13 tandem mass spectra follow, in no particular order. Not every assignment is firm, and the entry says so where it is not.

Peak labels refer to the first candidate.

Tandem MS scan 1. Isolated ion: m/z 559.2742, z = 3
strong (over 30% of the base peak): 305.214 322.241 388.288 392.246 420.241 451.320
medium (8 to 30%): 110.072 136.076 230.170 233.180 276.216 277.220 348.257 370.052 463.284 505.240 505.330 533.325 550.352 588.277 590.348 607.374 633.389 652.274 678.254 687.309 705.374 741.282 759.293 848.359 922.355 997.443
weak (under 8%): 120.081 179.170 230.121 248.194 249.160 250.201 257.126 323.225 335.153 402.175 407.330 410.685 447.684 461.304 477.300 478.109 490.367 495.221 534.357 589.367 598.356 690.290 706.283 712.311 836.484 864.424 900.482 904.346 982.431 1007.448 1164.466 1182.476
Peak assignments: nothing assigned
ID: unassigned

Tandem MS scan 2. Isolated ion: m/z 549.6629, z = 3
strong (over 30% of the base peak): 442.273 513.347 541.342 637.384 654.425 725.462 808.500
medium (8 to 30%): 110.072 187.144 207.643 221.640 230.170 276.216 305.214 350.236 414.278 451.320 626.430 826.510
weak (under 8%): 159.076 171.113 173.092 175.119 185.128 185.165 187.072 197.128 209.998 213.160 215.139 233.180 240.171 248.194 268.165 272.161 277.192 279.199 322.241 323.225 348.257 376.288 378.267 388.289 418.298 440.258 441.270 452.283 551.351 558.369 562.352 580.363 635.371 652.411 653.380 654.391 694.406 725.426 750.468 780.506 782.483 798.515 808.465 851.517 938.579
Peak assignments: nothing assigned
ID: unknown

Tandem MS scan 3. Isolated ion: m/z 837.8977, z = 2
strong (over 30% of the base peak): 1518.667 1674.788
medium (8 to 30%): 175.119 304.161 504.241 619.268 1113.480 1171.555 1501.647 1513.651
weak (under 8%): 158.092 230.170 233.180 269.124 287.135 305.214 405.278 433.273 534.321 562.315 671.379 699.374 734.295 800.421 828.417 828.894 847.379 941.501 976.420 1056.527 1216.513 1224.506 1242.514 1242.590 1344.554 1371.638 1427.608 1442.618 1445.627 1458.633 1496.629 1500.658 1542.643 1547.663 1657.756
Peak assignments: 158.092 y1-NH3; 175.119 y1; 287.135 y2-NH3; 304.161 y2; 305.214 cleaved tag; 504.241 y4; 828.894 precursor-H2O²⁺; 1171.555 b8; 1242.590 b9; 1371.638 b10; 1674.788 precursor
ID: [+304.2071]-AVDEDEHAAEER - possible, 55%

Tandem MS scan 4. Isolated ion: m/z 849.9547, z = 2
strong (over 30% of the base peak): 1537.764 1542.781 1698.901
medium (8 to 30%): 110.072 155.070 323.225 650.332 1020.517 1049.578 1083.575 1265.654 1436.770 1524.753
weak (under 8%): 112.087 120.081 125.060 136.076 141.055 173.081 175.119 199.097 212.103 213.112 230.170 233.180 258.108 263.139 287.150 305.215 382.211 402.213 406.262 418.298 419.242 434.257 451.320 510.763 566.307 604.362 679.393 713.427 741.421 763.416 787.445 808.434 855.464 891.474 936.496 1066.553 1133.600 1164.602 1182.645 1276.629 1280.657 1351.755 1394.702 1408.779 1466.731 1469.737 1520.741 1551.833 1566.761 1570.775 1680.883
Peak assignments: nothing assigned
ID: no reliable match

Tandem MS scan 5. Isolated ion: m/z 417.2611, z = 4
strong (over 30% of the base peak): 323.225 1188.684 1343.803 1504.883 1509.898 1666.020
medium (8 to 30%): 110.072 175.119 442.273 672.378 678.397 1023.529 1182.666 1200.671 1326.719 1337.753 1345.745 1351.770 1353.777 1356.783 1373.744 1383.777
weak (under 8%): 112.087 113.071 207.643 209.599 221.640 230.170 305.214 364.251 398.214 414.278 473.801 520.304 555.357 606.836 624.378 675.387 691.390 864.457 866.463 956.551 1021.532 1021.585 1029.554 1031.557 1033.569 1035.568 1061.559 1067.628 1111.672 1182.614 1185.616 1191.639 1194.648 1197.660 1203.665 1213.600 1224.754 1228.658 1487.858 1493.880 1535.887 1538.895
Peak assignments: nothing assigned
ID: none found

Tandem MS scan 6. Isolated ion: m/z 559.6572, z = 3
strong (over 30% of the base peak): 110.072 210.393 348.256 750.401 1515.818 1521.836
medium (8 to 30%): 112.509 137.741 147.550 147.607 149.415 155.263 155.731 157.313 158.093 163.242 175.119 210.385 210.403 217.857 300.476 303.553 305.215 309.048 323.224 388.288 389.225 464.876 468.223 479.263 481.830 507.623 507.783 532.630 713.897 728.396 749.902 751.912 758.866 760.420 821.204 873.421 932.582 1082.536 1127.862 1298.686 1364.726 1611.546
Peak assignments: nothing assigned
ID: no reliable match

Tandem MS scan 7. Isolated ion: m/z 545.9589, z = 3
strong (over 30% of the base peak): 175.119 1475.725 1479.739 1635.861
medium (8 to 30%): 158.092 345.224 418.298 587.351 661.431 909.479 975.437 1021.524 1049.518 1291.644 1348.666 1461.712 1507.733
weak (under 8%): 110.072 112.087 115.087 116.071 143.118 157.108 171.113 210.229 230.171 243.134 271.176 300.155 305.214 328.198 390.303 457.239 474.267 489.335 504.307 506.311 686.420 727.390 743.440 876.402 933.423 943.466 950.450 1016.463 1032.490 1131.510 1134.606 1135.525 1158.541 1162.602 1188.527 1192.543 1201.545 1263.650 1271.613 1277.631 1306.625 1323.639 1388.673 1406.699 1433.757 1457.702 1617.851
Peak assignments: 112.087 R-NH3 immonium; 157.108 y1-H2O; 158.092 y1-NH3; 175.119 y1; 271.176 y2-NH3; 300.155 internal-IGE; 305.214 cleaved tag; 390.303 a1; 418.298 b1; 457.239 y4-NH3; 474.267 y4; 587.351 y5; 1021.524 a6; 1032.490 y9; 1049.518 b6; 1134.606 a7; 1162.602 b7; 1201.545 y10-NH3; 1348.666 b9; 1635.861 precursor
ID: [+304.2071]-LWNTDDIGELR - possible, 55%; alternatively [+304.2071]-LWNTDDIEGLR - unlikely, 20%
The peaks leave doubt about the order of one residue pair.

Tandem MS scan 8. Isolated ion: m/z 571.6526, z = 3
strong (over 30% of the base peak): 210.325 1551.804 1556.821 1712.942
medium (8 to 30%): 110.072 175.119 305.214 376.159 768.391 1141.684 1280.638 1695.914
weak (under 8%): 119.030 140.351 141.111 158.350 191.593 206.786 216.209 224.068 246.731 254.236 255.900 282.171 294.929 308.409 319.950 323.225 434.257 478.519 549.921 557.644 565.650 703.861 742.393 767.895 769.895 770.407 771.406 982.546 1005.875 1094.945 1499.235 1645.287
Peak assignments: nothing assigned
ID: unidentified

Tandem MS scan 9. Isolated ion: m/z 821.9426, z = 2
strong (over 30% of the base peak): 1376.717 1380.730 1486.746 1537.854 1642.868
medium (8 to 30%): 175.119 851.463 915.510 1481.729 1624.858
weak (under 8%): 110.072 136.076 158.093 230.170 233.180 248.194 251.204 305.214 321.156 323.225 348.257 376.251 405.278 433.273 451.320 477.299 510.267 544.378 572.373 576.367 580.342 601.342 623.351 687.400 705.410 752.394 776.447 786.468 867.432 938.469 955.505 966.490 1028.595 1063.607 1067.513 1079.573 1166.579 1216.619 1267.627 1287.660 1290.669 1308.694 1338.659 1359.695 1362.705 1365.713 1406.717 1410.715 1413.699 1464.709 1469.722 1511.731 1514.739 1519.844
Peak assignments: nothing assigned
ID: unidentified

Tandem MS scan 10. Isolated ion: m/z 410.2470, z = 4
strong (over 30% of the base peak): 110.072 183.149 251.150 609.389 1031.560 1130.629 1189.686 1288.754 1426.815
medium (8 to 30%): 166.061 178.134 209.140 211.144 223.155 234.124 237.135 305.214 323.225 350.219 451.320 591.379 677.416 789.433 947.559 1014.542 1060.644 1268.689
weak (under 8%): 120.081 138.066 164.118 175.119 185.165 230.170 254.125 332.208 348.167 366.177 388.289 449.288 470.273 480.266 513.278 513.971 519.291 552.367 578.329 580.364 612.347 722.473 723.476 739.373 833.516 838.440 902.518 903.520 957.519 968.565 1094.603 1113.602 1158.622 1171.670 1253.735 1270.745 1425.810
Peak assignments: 305.214 cleaved tag; 451.320 y1; 578.329 b2; 902.518 b5; 947.559 y5; 1031.560 b6; 1060.644 y6
ID: [+304.2071]-C[+57.0215]IIPNERK[+304.2071] - possible, 60%

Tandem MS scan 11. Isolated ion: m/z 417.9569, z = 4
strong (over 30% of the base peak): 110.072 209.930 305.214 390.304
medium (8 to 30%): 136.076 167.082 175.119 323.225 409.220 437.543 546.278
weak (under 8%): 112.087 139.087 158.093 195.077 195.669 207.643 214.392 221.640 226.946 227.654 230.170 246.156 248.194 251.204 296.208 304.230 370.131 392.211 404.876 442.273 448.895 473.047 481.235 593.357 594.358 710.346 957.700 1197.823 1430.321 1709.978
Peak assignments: nothing assigned
ID: no reliable match

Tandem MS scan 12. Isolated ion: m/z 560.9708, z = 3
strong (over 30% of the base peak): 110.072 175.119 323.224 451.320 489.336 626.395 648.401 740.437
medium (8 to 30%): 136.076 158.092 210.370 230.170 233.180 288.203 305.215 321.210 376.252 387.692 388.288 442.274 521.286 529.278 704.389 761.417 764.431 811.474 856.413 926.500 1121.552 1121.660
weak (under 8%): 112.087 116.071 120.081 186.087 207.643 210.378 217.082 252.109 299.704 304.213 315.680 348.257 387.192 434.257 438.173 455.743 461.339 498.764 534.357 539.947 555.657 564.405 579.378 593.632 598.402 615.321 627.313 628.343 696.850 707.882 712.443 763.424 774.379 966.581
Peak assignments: nothing assigned
ID: not identified

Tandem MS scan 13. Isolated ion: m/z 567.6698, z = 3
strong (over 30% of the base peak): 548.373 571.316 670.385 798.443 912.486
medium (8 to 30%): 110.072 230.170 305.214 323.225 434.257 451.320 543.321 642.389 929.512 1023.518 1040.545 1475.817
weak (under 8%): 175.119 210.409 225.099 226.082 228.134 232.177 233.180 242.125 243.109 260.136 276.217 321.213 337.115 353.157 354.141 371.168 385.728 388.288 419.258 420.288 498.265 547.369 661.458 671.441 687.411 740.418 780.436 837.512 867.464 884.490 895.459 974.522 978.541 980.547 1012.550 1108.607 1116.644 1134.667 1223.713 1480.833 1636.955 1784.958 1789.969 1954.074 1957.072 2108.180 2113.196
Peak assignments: 110.072 H immonium; 228.134 internal-VQ; 243.109 internal-QN; 305.214 cleaved tag; 371.168 internal-QNQ; 434.257 b1; 451.320 y1; 543.321 a2; 548.373 y2; 571.316 b2; 642.389 a3; 661.458 y3; 670.385 b3; 780.436 b4-H2O; 798.443 b4; 884.490 a5; 895.459 b5-NH3; 912.486 b5; 1012.550 a6; 1023.518 b6-NH3; 1040.545 b6
ID: [+304.2071]-EHVQNQIPK[+304.2071] - confident, 99%
Precursor error: +0.5 ppm
Backbone bonds with an ion: 8 of 8

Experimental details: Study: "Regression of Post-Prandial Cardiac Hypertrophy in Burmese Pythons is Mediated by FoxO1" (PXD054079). The biological source of the sample is Python bivittatus. Proteins were subjected to digestion with trypsin. Data were collected on Q Exactive HF-X. Fragments with a clear isotope pattern were recalculated as singly charged ions.